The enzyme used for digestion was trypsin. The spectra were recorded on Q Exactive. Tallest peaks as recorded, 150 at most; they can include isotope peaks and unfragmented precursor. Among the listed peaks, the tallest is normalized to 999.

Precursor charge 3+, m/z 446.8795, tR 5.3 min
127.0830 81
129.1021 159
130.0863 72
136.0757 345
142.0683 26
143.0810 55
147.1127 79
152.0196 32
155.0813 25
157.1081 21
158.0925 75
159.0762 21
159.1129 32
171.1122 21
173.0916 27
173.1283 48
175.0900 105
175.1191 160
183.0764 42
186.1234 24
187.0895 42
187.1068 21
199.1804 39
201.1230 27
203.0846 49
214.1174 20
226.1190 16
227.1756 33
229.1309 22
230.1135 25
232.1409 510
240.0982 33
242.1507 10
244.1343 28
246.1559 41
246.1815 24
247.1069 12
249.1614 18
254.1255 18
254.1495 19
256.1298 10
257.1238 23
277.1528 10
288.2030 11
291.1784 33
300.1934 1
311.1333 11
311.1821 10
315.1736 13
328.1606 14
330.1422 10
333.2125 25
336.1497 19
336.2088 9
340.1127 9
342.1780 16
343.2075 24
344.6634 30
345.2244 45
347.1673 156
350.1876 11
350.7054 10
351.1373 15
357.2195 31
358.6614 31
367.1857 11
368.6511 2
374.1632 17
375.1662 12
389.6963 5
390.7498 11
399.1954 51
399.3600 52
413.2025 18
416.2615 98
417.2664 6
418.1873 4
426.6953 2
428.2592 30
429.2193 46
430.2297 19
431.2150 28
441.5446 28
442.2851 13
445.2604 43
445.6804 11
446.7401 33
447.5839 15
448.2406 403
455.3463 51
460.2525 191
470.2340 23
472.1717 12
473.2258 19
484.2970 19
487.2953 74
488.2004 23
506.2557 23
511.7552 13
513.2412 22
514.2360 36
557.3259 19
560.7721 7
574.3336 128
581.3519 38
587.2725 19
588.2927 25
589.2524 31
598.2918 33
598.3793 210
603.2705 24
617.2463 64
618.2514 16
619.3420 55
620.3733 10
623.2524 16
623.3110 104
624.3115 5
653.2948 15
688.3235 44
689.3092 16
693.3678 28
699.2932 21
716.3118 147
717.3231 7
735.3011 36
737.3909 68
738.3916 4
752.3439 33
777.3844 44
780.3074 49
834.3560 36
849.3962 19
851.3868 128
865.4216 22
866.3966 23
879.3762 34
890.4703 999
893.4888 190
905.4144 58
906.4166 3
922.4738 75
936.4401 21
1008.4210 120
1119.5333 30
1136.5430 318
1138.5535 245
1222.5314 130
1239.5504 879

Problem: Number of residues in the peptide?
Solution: 11 amino acid residues.

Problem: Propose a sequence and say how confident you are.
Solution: VCNRNEYLDGR, 99%

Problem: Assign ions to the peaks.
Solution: 1239.5504 -> y10, 232.1409 -> y2, 136.0757 -> imm. Y, 1136.5430 -> y9, 460.2525 -> y4, 175.1191 -> y1, 347.1673 -> y3, 716.3118 -> b6, 1222.5314 -> y10-NH3, 851.3868 -> a7, 175.0900 -> a2, 623.3110 -> y5, 158.0925 -> y1-NH3, 203.0846 -> b2, 688.3235 -> a6, 514.2360 -> int(NRNE), 879.3762 -> b7, 752.3439 -> y6, 358.6614 -> b6^2, 1119.5333 -> y9-NH3, 866.3966 -> y7, 488.2004 -> int(CNRN), 157.1081 -> y1-H2O, 699.2932 -> b6-NH3, 473.2258 -> b4, 587.2725 -> b5, 249.1614 -> int(YL-CO), 511.7552 -> y8^2, 277.1528 -> int(YL), 330.1422 -> y3-NH3, 624.3115 -> y5 M+1

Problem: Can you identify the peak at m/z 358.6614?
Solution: At m/z 358.6614 the ion is b6^2, which denotes the first 6 residues (VCNRNE), charge 2+.

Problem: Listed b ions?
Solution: b2, b4, b5, b6 and b7.

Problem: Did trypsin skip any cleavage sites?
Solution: The peptide has 1, after R4.

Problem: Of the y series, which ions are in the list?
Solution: y1, y2, y3, y4, y5, y6, y7, y8, y9 and y10.